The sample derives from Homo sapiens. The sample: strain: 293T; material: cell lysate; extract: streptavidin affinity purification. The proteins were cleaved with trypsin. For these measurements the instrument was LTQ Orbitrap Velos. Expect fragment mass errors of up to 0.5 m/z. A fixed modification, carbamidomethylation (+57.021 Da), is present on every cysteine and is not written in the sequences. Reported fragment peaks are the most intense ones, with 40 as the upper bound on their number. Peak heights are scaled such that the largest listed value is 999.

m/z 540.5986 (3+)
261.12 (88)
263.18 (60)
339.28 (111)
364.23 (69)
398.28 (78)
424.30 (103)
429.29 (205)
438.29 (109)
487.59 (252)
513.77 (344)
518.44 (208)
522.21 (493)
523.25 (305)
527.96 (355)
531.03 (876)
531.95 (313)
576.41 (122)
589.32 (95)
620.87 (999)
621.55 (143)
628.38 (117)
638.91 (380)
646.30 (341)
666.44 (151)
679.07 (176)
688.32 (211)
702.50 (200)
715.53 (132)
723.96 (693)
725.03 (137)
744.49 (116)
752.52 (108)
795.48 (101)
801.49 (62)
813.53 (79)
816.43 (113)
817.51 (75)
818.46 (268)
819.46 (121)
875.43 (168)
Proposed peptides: {"IDK(+8.01)TDYMVGSYGPR(+10.01)": "30%"}
Explained peaks:
ion	m/z
y_6+	646.30
b_8++	487.59
b_7-H2O++	429.29
b_7+	875.43
y_11++ or y_6-H2O+	628.38
b_6+	744.49
y_3+	339.28
b_7++ or a_4+	438.29
y_5+	589.32
y_7-H2O++	364.23